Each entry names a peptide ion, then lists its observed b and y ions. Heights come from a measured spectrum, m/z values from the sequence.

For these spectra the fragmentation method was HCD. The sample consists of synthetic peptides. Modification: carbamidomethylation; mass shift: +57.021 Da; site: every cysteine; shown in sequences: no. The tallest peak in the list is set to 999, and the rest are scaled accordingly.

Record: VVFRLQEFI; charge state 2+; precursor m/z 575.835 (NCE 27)
132.102[223] (y(1));199.144[258] (b(2));279.170[285] (y(2));372.232[37] (b(6)^2)
408.213[21] (y(3));436.753[157] (b(7)^2);502.314[47] (b(4));510.287[23] (b(8)^2)
615.398[55] (b(5));743.456[255] (b(6));805.457[41] (y(6));872.499[999] (b(7))
952.525[586] (y(7));1019.567[403] (b(8));1051.594[71] (y(8))

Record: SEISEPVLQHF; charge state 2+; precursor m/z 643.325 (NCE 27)
166.086[15] (y(1));217.082[739] (b(2));303.145[174] (y(2));322.182[3] (y(5)^2)
330.166[215] (b(3));370.708[67] (y(6)^2);417.198[76] (b(4));431.204[87] (y(3))
435.229[7] (y(7)^2);478.745[6] (y(8)^2);535.287[48] (y(9)^2);544.288[130] (y(4))
546.241[37] (b(5));643.356[90] (y(5));740.409[999] (y(6));742.362[7] (b(7))
869.452[120] (y(7));956.484[604] (y(8));1069.568[197] (y(9))

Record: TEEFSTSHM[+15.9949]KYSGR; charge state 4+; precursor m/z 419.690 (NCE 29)
175.119[131] (y(1));231.098[361] (b(2));232.140[94] (y(2));319.172[448] (y(3))
360.140[104] (b(3));361.506[84] (y(9)^3);379.187[123] (y(6)^2);390.517[129] (y(10)^3)
439.540[58] (y(11)^3);447.716[342] (y(7)^2);482.236[470] (y(4));491.232[548] (y(8)^2)
541.756[527] (y(9)^2);585.272[999] (y(10)^2);610.331[287] (y(5));658.806[231] (y(11)^2)
757.366[211] (y(6))

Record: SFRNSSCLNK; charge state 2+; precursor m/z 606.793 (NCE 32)
147.113[744] (y(1));235.108[84] (b(2));261.156[828] (y(2));374.240[184] (y(3))
391.209[135] (b(3));420.177[148] (b(7)^2);489.743[56] (y(8)^2);592.284[140] (b(5))
621.302[60] (y(5));679.316[381] (b(6));822.377[110] (y(7));839.346[999] (b(7))
952.431[974] (b(8));1066.474[911] (b(9))

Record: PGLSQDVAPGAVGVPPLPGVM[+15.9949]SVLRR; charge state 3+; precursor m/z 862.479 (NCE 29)
155.081[315] (b(2));175.119[94] (y(1));268.166[240] (b(3));355.198[143] (b(4))
483.256[126] (b(5));515.795[121] (y(9)^2);598.283[352] (b(6));620.863[36] (y(11)^2)
669.390[529] (y(12)^2);697.352[157] (b(7));718.924[12] (y(13)^2);747.435[90] (y(14)^2)
768.389[285] (b(8));796.969[56] (y(15)^2);860.998[67] (y(17)^2);865.441[11] (b(9))
909.525[999] (y(18)^2);922.463[15] (b(10));945.043[447] (y(19)^2);993.500[40] (b(11))
994.577[198] (y(20)^2);1030.583[22] (y(9));1052.091[170] (y(21)^2);1092.568[25] (b(12))
1116.120[101] (y(22)^2);1149.590[33] (b(13));1159.636[139] (y(23)^2);1216.178[27] (y(24)^2)
1244.689[45] (y(25)^2);1248.658[71] (b(14));1337.772[44] (y(12))

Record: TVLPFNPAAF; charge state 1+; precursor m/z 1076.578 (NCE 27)
166.086[8] (y(1));201.123[83] (b(2));237.123[32] (y(2));308.160[22] (y(3))
314.207[78] (b(3));405.213[751] (y(4));411.260[52] (b(4));519.256[251] (y(5))
558.329[63] (b(5));666.325[13] (y(6));672.372[302] (b(6));763.377[999] (y(7))
769.424[44] (b(7));840.461[63] (b(8));876.461[358] (y(8));911.499[112] (b(9))